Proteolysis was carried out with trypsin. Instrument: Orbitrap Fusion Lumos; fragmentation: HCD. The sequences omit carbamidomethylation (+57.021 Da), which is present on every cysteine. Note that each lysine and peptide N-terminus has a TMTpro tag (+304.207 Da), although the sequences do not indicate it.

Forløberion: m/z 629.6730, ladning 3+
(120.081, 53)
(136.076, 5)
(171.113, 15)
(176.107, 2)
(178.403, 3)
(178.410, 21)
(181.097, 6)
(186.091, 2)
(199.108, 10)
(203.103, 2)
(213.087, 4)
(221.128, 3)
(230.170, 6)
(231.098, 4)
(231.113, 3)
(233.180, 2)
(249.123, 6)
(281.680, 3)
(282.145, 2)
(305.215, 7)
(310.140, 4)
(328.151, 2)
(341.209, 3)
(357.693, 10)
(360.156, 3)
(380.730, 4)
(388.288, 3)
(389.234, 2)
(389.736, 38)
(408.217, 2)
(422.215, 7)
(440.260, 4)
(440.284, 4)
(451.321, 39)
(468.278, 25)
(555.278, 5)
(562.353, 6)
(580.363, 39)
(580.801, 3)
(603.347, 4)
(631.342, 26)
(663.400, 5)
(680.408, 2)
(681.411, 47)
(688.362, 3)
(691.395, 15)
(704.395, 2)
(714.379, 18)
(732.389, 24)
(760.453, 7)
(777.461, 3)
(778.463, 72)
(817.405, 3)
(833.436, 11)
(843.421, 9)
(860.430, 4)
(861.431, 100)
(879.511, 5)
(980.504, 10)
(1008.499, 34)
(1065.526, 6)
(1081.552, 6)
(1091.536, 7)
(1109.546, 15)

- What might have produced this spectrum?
  YYTEFTPTEK
Conf.: 99%
Other contenders: -

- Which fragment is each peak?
  120.081 immonium F; 136.076 immonium Y; 171.113 internal TP-CO; 181.097 internal TP-H2O; 199.108 internal TP; 203.103 internal TE-CO; 213.087 internal TE-H2O; 221.128 internal FT-CO; 231.098 internal TE; 231.113 internal FT-H2O; 249.123 internal FT; 281.680 y2-H2O++; 305.215 whole tag; 310.140 internal PTE-H2O; 328.151 internal PTE; 341.209 y3++; 380.730 y4-H2O++; 389.736 y4++; 440.260 y5++; 440.284 a1; 451.321 y1; 468.278 b1; 562.353 y2-H2O; 580.363 y2; 603.347 a2; 631.342 b2; 663.400 y3-H2O; 681.411 y3; 704.395 a3; 714.379 b3-H2O; 732.389 b3; 760.453 y4-H2O; 778.463 y4; 833.436 a4; 843.421 b4-H2O; 861.431 b4; 879.511 y5; 980.504 a5; 1008.499 b5; 1081.552 a6; 1091.536 b6-H2O; 1109.546 b6

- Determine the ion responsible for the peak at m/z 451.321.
  Ion y1 is the peak at m/z 451.321: the last residue (K), charge 1+.

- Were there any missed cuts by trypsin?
  It has none.

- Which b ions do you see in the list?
  b1, b2, b3, b4, b5 and b6.